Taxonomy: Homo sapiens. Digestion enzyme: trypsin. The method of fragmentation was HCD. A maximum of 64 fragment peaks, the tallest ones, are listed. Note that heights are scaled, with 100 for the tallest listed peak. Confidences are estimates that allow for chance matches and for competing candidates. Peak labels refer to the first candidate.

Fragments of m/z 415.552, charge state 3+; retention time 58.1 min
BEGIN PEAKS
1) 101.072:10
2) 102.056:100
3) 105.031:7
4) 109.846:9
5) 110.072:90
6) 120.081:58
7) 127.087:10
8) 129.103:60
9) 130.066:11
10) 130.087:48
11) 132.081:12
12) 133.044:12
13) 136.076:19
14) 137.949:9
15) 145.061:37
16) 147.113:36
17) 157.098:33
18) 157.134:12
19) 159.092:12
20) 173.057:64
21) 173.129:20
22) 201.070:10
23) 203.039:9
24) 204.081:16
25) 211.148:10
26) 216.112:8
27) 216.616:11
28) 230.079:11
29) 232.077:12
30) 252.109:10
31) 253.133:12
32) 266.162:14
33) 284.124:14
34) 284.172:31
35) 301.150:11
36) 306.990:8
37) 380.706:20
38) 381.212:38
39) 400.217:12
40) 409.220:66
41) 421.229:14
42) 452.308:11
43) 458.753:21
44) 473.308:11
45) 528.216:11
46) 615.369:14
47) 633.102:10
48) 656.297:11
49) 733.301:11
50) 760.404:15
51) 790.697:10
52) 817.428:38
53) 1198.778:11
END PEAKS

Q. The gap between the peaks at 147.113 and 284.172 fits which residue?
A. Gap of 137.059 observed, consistent with residue mass 137.059 for histidine (H).

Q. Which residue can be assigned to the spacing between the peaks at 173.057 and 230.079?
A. The observed gap, 57.022, agrees with the residue mass of glycine (G), 57.021.

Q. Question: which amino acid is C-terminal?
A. Residue: lysine (K).

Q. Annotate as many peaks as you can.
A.
imm. E 102.056
imm. H 110.072
y7²⁺ 409.220
b1 173.057
y1-H2O 129.103
y1-NH3 130.087
y7 817.428
a1 145.061
y1 147.113
internal GV 157.098
y2 284.172
y8²⁺ 458.753
y6²⁺ 380.706
y6 760.404
y3 421.229
internal GPE 284.124
y2-H2O 266.162
y7-H2O²⁺ 400.217
a3 301.150
b2 230.079

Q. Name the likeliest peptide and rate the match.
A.
* (carb)-EGVVGPELHHK 99%

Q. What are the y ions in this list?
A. y1, y2, y3, y6, y7 and y8.